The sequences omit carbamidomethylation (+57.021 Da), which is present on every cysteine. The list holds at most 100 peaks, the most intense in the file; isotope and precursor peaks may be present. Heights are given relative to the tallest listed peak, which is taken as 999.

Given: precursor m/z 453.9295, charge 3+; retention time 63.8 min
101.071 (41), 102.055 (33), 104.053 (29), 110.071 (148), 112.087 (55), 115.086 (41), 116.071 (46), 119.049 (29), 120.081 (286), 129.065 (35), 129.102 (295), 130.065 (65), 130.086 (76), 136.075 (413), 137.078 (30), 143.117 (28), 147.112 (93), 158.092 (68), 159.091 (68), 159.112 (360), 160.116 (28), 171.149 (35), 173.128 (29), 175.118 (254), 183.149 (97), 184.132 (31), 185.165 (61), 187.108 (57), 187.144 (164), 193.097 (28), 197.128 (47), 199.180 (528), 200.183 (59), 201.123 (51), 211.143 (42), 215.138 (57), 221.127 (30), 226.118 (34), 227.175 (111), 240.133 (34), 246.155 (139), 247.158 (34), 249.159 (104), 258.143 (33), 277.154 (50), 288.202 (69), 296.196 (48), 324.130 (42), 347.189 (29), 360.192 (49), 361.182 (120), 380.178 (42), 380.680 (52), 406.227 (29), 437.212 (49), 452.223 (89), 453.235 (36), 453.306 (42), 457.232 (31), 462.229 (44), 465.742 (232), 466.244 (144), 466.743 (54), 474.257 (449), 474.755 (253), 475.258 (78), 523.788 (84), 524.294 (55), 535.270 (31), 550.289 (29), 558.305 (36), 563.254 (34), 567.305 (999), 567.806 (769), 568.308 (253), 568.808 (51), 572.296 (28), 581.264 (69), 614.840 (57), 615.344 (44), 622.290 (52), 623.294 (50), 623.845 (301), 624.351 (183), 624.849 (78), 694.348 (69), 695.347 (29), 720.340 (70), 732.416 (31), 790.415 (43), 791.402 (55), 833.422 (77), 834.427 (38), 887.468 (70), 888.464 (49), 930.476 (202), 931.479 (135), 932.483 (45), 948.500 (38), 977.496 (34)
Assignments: 175.118 y1+; 452.223 y4+; 581.264 y5+; 474.257 y8++; 523.788 y9++; 567.305 y10++; 623.845 y11++; 227.175 b2+; 158.092 y1-NH3+; 563.254 y5-H2O+; 720.340 y6-NH3+; 833.422 y7-NH3+; 930.476 y8-NH3+; 465.742 y8-NH3++; 558.305 y10-H2O++; 614.840 y11-H2O++; 296.196 b3-H2O+; 199.180 a2+; 159.112 internal SV-CO; 173.128 internal LS-CO; 183.149 internal PL-CO; 187.108 internal SV; 197.128 internal VP; 201.123 internal LS; 211.143 internal PL; 102.055 imm(E); 112.087 imm(R-NH3); 136.075 imm(Y); 137.078 imm(Y) iso1; 160.116 internal SV-CO iso1; 200.183 a2+ iso1; 466.244 y8-NH3++ iso1; 466.743 y8-NH3++ iso2; 474.755 y8++ iso1; 475.258 y8++ iso2; 524.294 y9++ iso1; 567.806 y10++ iso1; 568.308 y10++ iso2; 568.808 y10++ iso3; 615.344 y11-H2O++ iso1; 624.351 y11++ iso1; 624.849 y11++ iso2; 834.427 y7-NH3+ iso1; 931.479 y8-NH3+ iso1; 932.483 y8-NH3+ iso2
Candidates, best first:
1. LLSVPLREGYGR, 0.99
Precursor mass error: -0.3 ppm
Bond coverage: 7 of 11
Protein match: Apoptosis-associated speck-like protein containing a CARD (PYCARD, Q9ULZ3)
Species: Homo sapiens
Precursor neutral mass: 1358.767 Da
Order not fixed by the main ion series: P5-R7, G9-G11

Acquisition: Sample source (organism): Homo sapiens. The sample: material: peripheral blood mononuclear cells; treatment: untreated control; extract: cytoplasmic proteins; method: LC-MS/MS, Q Exactive. Cleavage enzyme: trypsin. Tandem mass spectra were obtained by HCD.